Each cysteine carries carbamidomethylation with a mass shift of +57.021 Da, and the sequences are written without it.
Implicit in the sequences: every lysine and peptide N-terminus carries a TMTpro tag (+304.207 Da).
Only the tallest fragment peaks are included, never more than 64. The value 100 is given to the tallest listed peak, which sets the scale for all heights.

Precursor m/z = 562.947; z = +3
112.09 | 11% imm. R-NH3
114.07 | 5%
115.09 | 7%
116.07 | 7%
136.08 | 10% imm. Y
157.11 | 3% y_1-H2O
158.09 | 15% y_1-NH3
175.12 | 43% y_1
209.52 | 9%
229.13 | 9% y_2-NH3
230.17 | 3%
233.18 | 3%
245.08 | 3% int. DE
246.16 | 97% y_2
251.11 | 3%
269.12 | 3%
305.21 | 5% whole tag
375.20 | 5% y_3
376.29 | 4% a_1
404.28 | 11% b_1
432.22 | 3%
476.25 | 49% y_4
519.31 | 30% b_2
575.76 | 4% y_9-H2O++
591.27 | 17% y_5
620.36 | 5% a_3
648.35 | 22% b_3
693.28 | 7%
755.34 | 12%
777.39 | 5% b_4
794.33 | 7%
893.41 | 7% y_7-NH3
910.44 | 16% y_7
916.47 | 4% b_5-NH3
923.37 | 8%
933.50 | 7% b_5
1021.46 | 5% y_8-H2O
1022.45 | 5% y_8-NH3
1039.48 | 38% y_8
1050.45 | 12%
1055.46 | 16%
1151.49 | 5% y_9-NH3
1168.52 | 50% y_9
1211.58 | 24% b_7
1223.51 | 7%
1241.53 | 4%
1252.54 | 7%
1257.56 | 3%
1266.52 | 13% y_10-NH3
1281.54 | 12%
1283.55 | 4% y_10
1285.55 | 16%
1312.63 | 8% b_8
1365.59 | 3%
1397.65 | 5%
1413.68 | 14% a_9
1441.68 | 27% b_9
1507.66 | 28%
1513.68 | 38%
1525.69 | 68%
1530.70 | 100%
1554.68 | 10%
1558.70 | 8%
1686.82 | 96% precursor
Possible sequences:
1. VDEERYDTEAR (very high)
Modifications: only the fixed ones; Molecular formula: C64[13C]7H112N18[15N]2O27; Monoisotopic mass: 1685.8181 Da; Matched intensity: 62%; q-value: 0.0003; Protein match: Troponin I, cardiac muscle (TNNI3, A0A9F2WJI2); Residues whose order the peaks leave open: none

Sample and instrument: Species: Python bivittatus. Experimental condition: material: heart ventricle tissue; mixed: pooled feeding timepoints (TMT multiplex). Cleaved with trypsin. The instrument used was Q Exactive HF-X. Multiply charged fragments may be listed at their singly charged m/z, since the data were charge-deconvoluted.